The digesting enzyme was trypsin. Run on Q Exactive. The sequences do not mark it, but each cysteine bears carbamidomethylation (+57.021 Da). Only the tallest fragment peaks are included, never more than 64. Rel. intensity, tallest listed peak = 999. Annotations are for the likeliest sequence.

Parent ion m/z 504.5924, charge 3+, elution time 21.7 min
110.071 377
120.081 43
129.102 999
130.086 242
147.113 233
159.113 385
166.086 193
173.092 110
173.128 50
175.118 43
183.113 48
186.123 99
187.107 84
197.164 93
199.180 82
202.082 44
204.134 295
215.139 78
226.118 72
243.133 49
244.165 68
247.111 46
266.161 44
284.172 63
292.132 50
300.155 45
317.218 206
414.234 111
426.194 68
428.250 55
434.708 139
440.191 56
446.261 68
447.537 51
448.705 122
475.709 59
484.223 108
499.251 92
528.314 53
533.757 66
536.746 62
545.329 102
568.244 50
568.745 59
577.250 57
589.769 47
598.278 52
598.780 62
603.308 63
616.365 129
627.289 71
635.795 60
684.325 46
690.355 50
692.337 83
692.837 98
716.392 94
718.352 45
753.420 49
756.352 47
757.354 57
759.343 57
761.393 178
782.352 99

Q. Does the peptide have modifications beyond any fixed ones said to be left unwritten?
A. None to report.

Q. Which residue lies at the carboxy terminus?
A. That is lysine (K).

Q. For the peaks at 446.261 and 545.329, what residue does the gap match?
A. Taking the difference yields 99.068, in agreement with valine (V), residue mass 99.068.

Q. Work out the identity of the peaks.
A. 147.113 [y1 +K], 204.134 [y2 +G], 317.218 [y3 +L], 159.113 [y3++], 446.261 [y4 +E], 545.329 [y5 +V], 616.365 [y6 +A], 753.420 [y7 +H], 635.795 [y11++], 692.337 [y12++ +L], 759.343 [b6], 448.705 [b7++ +H], 484.223 [b8++ +A], 533.757 [b9++ +V], 598.278 [b10++ +E], 129.102 [y1-H2O], 130.086 [y1-NH3], 186.123 [y2-H2O], 187.107 [y2-NH3], 428.250 [y4-H2O], 627.289 [b5-H2O], 440.191 [b7-NH3++], 475.709 [b8-NH3++], 589.769 [b10-NH3++], 215.139 [int(LE-CO)], 243.133 [int(LE)], 300.155 [int(AVE)], 110.071 [imm. H], 598.780 [b10++ M+1], 692.837 [y12++ M+1]

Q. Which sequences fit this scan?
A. KLENCNHAVELGK
How sure: confident
Other contenders: n/a

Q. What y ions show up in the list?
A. y1, y2, y3, y4, y5, y6, y7, y11 and y12.

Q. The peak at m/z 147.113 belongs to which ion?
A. That's y1 at m/z 147.113, in other words the last residue (K), charge 1+.